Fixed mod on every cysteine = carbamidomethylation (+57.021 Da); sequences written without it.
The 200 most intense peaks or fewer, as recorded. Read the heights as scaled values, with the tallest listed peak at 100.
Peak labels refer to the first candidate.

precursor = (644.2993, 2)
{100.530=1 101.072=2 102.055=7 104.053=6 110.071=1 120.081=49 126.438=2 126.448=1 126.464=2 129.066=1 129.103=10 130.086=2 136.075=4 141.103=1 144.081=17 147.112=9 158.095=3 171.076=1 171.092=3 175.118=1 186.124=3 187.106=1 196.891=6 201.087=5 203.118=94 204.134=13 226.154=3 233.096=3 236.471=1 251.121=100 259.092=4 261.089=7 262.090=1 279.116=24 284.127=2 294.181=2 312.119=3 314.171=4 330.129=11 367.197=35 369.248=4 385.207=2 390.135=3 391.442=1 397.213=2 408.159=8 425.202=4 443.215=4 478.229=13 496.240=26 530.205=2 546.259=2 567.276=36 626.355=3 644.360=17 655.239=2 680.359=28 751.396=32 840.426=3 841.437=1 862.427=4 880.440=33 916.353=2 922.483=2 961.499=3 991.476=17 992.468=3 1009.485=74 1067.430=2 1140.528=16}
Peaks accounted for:
mz,ion
147.11,y1
204.13,y2
367.20,y3
496.24,y4
567.28,y5
680.36,y6
751.40,y7
880.44,y8
1009.49,y9
1140.53,y10
279.12,b2
408.16,b3
129.10,y1-H2O
130.09,y1-NH3
186.12,y2-H2O
187.11,y2-NH3
478.23,y4-H2O
862.43,y8-H2O
991.48,y9-H2O
251.12,a2
201.09,int. EA
233.10,int. ME-CO
259.09,int. EE
261.09,int. ME
312.12,int. EEA-H2O
314.17,int. EAL
330.13,int. EEA
385.21,int. EALA
390.14,int. MEE
443.22,int. EEAL
102.06,imm. E
104.05,imm. M
120.08,imm. F
136.08,imm. Y
262.09,int. ME+i
Peptide call: FMEEALAEYGK
Match confidence: very strong
Modified residues: none; Calculated monoisotopic mass: 1286.5853 Da; Precursor error: -1.0 ppm; Backbone bonds with an ion: 10 of 10; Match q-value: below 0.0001; Source protein: FAD-binding domain-containing protein (SMACR_02762, A0A8S8ZFP4)

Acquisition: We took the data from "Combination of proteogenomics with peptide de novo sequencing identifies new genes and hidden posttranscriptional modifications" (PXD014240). The sample was taken from Sordaria macrospora. The protein sample was treated with trypsin for digestion.